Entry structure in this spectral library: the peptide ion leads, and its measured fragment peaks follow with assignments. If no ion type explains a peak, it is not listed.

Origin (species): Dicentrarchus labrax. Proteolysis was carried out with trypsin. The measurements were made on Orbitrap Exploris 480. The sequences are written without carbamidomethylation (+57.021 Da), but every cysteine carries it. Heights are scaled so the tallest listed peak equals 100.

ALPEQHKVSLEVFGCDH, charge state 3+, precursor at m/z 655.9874
120.081 22 imm. F
156.077 41 y1
157.133 100 a2
173.129 8 int. SL-CO
185.128 22 b2
199.108 12 int. PE-CO
201.123 8 int. SL
227.102 17 int. PE
271.104 16 y2
355.160 12 int. PEQ
431.136 8 y3
488.155 41 y4
492.219 10 int. PEQH
594.614 23 y15^3
620.317 15 int. PEQHK
635.223 55 y5
714.342 10 y12^2
719.382 11 int. PEQHKV
734.292 28 y6
769.858 8 y13-NH3^2
770.365 9 y13-NH3^2 13C
863.329 17 y7
891.418 38 y15^2
1063.450 21 y9
1162.522 16 y10
1290.615 8 y11
Confidence in the match: 0.99